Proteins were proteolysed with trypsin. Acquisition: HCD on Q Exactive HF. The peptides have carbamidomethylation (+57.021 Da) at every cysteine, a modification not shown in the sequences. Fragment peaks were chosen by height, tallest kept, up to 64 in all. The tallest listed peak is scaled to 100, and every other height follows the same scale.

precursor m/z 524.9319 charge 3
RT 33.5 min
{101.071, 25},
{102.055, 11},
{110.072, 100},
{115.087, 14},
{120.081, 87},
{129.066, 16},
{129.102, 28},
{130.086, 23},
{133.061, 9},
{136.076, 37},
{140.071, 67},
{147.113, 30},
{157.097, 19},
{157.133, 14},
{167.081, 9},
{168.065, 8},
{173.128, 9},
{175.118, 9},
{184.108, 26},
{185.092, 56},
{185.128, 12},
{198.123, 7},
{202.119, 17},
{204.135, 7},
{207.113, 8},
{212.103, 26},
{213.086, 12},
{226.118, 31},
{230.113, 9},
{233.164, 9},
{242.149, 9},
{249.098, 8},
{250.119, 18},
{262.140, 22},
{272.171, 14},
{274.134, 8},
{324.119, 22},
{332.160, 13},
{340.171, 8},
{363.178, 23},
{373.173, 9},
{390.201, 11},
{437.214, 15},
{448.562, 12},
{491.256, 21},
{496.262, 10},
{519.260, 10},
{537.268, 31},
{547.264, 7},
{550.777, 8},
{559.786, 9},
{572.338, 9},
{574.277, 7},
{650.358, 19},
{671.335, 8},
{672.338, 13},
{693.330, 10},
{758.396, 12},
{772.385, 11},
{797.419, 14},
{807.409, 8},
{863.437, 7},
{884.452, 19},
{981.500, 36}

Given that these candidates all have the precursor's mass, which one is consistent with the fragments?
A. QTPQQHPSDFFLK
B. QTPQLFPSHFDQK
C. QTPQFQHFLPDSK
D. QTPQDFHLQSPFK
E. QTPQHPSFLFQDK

Answer: E
Matched b and y ions: 5 for A, 6 for B, 4 for C, 4 for D and 12 for E.

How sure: high
Matched peaks:
m/z 110.07: H immonium
m/z 120.08: F immonium
m/z 185.09: int(PS)
m/z 981.50: y8
m/z 226.12: int(PQ)
m/z 537.27: y4
m/z 147.11: y1
m/z 129.10: y1-H2O
m/z 212.10: b2-H2O
m/z 101.07: a1
m/z 363.18: int(PQH)
m/z 130.09: y1-NH3
m/z 262.14: y2
m/z 491.26: y8++
m/z 157.10: int(PS-CO)
m/z 650.36: y5
m/z 884.45: y7
m/z 202.12: a2
m/z 437.21: b4-H2O
m/z 797.42: y6
m/z 672.34: y11++
m/z 332.16: int(PSF)
m/z 448.56: y11+++
m/z 213.09: b2-NH3
m/z 390.20: y3
m/z 519.26: precursor-NH3+++
m/z 230.11: b2
m/z 167.08: int(PS-H2O)
m/z 559.79: y9++
m/z 373.17: y3-NH3
m/z 550.78: y9-H2O++
m/z 198.12: int(PQ-CO)
m/z 547.26: int(PQHPS)
m/z 574.28: b5-H2O